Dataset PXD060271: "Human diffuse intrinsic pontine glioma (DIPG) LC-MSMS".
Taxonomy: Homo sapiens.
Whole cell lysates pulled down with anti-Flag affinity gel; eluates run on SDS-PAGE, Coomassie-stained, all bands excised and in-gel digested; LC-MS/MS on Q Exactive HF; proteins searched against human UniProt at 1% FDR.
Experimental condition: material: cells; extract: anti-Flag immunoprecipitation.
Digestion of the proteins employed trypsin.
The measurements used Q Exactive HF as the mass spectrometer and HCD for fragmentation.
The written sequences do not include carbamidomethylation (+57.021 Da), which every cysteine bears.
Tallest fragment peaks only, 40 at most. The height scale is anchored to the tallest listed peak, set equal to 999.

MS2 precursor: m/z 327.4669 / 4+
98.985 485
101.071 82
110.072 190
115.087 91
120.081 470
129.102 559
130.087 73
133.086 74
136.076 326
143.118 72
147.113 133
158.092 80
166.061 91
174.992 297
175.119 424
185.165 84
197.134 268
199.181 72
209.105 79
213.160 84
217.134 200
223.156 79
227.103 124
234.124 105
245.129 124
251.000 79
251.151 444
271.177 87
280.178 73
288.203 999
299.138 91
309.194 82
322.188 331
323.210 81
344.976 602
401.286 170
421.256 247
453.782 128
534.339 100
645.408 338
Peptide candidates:
1) LHAVLKPFLLR: confident, 99%
Formula: C64H107N17O12
Calculated mass: 1305.8285 Da
Matched intensity: 56%
Bonds covered: 8 of 10
From protein: SWI/SNF-related matrix-associated actin-dependent regulator of chromatin subfamily A member 1 (SMARCA1, P28370)
Residues: 387-397
Species: Homo sapiens
Fragment ions:
immonium H	110.072
immonium F	120.081
y1-NH3+	158.092
y1+	175.119
internal-VL-CO	185.165
internal-HA	209.105
internal-VL	213.160
internal-PF-CO	217.134
a2+	223.156
internal-PF	245.129
b2+	251.151
y2-NH3+	271.177
y2+	288.203
b3+	322.188
y5++	323.210
y3+	401.286
b4+	421.256
b8++	453.782
b5+	534.339
y5+	645.408